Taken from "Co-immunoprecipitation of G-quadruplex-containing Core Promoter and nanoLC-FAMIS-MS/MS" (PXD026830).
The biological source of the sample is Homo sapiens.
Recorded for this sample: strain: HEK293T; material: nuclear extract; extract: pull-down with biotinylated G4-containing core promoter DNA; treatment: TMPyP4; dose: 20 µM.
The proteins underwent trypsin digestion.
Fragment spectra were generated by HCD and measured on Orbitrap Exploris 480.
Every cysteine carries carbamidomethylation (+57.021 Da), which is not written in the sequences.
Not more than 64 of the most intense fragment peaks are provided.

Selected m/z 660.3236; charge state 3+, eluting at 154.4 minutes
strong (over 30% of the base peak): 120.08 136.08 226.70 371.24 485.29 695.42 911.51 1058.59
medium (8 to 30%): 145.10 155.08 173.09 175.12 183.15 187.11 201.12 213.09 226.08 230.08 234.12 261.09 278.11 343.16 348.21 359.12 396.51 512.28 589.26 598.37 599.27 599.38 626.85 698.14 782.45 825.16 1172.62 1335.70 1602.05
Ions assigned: 175.12 (y1 +R); 371.24 (y3 +PV); 485.29 (y4 +N); 598.37 (y5 +L); 695.42 (y6 +P); 348.21 (y6^2); 911.51 (y8 +FS[-18.0106]); 1058.59 (y9 +F); 1172.62 (y10 +N); 1335.70 (y11 +Y); 173.09 (b2 +AT); 155.08 (b2-H2O); 145.10 (a2); 230.08 (internal ND); 278.11 (internal YN); 343.16 (internal NDI); 359.12 (internal END); 120.08 (immonium F); 136.08 (immonium Y)
ID: ATENDIYNFFS[-18.0106]PLNPVR, 0.35 or other, 0.65